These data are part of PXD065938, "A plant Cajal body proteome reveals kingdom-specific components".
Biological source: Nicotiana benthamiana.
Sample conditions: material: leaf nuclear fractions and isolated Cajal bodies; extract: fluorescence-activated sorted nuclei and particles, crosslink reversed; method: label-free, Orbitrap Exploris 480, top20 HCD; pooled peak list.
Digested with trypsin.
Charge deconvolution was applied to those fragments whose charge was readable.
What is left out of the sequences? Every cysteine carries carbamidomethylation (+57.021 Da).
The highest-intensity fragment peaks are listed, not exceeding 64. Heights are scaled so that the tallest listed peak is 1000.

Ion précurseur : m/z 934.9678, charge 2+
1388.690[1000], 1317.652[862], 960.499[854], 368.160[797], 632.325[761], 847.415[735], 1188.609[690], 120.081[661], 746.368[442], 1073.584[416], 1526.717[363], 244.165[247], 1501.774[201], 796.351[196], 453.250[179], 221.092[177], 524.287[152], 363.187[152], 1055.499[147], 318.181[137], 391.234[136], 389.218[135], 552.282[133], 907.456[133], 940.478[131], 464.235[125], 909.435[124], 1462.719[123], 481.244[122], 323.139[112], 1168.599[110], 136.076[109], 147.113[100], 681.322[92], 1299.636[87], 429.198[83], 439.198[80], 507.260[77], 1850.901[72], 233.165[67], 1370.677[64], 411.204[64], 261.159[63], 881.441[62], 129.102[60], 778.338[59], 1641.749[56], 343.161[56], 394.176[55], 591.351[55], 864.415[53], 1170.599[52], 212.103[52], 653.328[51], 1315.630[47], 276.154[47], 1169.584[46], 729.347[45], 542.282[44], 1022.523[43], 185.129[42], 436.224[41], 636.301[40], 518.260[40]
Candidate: YGFLAEDILTNPATSEK, probability 99%
Modified residues: none
Formula: C84H129N19O29
Mass error: +0.4 ppm
Explained intensity: 81%
Backbone bonds with an ion: 14 of 16
Neutral mass: 1867.921 Da
Order taken from the database: Y1-G2, P12-A13
Fragment assignments:
ion	m/z
immonium F	120.08
y1-H2O	129.10
immonium Y	136.08
y1	147.11
LA internal	185.13
NP internal	212.10
b2	221.09
FL-CO internal	233.17
FL internal	261.16
y2	276.15
GFL internal	318.18
y3	363.19
b3	368.16
GFLA internal	389.22
LAED internal	429.20
a4	453.25
y4	464.24
b4	481.24
a5	524.29
b5	552.28
y6	632.33
a6	653.33
b6	681.32
y7-NH3	729.35
y7	746.37
b7-H2O	778.34
b7	796.35
y8	847.42
a8	881.44
b8	909.44
y9	960.50
b9	1022.52
y10	1073.58
y11-H2O	1170.60
y11	1188.61
y12-H2O	1299.64
y12	1317.65
y13-H2O	1370.68
y13	1388.69
y14	1501.77